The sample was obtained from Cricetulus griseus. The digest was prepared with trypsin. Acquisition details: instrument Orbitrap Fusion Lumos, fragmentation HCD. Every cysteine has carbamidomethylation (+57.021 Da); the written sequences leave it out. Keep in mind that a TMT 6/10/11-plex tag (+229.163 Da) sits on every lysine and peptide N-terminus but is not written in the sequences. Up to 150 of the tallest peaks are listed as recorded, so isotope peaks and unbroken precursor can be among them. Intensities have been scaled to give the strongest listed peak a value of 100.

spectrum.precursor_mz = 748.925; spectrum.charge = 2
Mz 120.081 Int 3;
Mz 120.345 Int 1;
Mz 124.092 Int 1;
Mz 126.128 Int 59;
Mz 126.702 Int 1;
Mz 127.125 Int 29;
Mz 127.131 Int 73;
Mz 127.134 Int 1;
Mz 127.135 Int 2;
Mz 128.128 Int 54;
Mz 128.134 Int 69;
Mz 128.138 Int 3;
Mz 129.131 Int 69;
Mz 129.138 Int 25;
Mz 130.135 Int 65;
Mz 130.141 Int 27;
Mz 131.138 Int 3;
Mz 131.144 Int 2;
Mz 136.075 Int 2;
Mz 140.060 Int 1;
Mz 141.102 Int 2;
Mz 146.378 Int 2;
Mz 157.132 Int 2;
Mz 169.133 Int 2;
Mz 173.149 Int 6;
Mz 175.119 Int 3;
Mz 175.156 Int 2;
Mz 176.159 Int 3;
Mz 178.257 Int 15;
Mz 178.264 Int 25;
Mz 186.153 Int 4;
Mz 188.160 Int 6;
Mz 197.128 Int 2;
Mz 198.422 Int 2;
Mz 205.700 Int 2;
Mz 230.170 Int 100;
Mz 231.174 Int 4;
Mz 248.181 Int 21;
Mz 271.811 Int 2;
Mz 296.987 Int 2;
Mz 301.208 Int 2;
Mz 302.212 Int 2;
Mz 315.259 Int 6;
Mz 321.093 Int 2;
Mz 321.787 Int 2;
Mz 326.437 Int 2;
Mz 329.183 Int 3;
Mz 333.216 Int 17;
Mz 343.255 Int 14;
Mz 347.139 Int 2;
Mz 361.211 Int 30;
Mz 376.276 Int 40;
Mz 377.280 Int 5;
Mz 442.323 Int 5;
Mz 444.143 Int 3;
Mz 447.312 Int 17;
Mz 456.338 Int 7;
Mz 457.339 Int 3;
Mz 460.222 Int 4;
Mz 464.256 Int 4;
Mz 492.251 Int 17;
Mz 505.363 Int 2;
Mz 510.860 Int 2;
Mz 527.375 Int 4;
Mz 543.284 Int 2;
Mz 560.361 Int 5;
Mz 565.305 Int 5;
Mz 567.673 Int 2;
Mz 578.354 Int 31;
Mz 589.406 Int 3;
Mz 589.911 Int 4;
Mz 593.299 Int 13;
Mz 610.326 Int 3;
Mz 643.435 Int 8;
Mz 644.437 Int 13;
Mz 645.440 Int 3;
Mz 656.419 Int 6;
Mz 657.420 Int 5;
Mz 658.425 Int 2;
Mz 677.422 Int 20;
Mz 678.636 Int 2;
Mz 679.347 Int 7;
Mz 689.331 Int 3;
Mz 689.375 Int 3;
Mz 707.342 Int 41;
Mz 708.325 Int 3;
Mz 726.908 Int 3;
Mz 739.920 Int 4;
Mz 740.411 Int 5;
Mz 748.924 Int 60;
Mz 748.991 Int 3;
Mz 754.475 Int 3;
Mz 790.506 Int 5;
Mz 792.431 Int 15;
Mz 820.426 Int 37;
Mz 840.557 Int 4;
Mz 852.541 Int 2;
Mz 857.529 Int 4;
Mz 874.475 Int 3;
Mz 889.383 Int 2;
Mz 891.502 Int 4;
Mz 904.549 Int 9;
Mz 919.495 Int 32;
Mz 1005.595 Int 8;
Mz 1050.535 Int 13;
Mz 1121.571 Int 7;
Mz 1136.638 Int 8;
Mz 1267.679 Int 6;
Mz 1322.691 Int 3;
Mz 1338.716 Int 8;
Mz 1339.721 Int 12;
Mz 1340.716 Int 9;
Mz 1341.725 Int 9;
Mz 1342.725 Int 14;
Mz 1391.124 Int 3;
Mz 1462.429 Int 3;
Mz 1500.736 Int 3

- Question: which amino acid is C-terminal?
  Lysine (K)

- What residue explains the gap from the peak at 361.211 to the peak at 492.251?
  Taking the difference yields 131.040, in agreement with methionine (M), residue mass 131.040.

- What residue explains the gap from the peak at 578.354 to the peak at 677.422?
  The step is 99.068; valine (V) has residue mass 99.068 and matches it.

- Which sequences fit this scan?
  {"MMTNLVMAK": 0.99}

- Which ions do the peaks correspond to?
  * 376.28 = y1+
* 447.31 = y2+
* 578.35 = y3+
* 677.42 = y4+
* 790.51 = y5+
* 904.55 = y6+
* 1005.60 = y7+
* 1136.64 = y8+
* 361.21 = b1+
* 492.25 = b2+
* 593.30 = b3+
* 707.34 = b4+
* 820.43 = b5+
* 919.50 = b6+
* 1050.54 = b7+
* 1121.57 = b8+
* 689.33 = b4-H2O+
* 333.22 = a1+
* 464.26 = a2+
* 565.31 = a3+
* 679.35 = a4+
* 792.43 = a5+
* 891.50 = a6+
* 739.92 = precursor-H2O++
* 740.41 = precursor-NH3++
* 748.92 = precursor++
* 329.18 = int(TNL)
* 347.14 = int(MTN)
* 460.22 = int(MTNL)
* 230.17 = whole tag
* 126.13 = reporter ion
* 127.13 = reporter ion
* 127.13 = reporter ion
* 127.13 = reporter ion
* 127.14 = reporter ion
* 128.13 = reporter ion
* 128.13 = reporter ion
* 128.14 = reporter ion
* 129.13 = reporter ion
* 129.14 = reporter ion
* 130.14 = reporter ion
* 130.14 = reporter ion
* 131.14 = reporter ion
* 131.14 = reporter ion
* 231.17 = whole tag 13C
* 377.28 = y1+ 13C

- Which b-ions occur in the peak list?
  b1, b2, b3, b4, b5, b6, b7 and b8.

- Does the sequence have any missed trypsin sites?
  No missed sites.